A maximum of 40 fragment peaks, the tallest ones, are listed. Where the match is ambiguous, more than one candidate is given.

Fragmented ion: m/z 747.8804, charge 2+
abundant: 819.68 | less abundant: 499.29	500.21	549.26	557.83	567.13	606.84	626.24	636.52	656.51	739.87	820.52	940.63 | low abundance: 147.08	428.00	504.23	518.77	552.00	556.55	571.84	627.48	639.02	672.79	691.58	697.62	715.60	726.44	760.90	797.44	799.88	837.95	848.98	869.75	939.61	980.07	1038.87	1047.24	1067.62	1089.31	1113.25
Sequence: LANEQAAAAHELEK
Estimated confidence: 99%
Next best: none
Modified residues: none; Mass error: -0.8 ppm; Intensity explained: 16%; Cleavages seen: 6 of 13; Source protein: Kinectin (KTN1, Q86UP2); Position in protein: 657-670; Taxon: Homo sapiens; Precursor neutral mass: 1493.746 Da; Residues whose order the peaks leave open: A2-E4, A9-E13
Identified fragments: y1 +K at 147.08; y6 at 726.44; y7 +A at 797.44; y9 +AA at 939.61; y10 +Q at 1067.62; y13++ +ANE at 691.58; b4 at 428.00; b5 +Q at 556.55; precursor-NH3++ at 739.87

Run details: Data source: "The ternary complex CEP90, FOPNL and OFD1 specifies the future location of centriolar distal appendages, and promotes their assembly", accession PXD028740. The sample was taken from Homo sapiens. The sample: strain: HEK293 Flp-In T-REx; material: centrosome-nucleus complexes; extract: streptavidin pull-down (BioID). Peptides were produced with trypsin as the protease. Acquisition details: instrument Orbitrap Fusion, fragmentation CID. MS2 resolution: low (0.5 m/z tolerance).